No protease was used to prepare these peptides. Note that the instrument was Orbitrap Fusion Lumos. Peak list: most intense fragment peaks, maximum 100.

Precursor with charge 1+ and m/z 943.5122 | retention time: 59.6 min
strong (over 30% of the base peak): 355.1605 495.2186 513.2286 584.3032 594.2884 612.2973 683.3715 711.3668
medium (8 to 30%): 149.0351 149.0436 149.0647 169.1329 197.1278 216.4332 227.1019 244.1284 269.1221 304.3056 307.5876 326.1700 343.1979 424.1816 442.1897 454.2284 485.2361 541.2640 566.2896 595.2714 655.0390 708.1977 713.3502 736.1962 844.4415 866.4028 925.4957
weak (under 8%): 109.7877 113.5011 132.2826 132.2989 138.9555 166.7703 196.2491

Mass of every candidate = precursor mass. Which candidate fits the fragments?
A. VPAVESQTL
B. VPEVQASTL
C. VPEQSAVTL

Chosen: C (VPEQSAVTL). How many b and y ions match? 3 for A, 4 for B and 7 for C.

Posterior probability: 0.99
Peaks accounted for: 169.1329 = a2+ | 197.1278 = b2+ | 326.1700 = b3+ | 355.1605 = internal PEQ | 442.1897 = internal PEQS | 454.2284 = b4+ | 513.2286 = internal PEQSA | 541.2640 = b5+ | 584.3032 = a6+ | 594.2884 = b6-H2O+ | 595.2714 = b6-NH3+ | 612.2973 = b6+ | 683.3715 = a7+ | 711.3668 = b7+ | 844.4415 = y8+ | 925.4957 = precursor-H2O+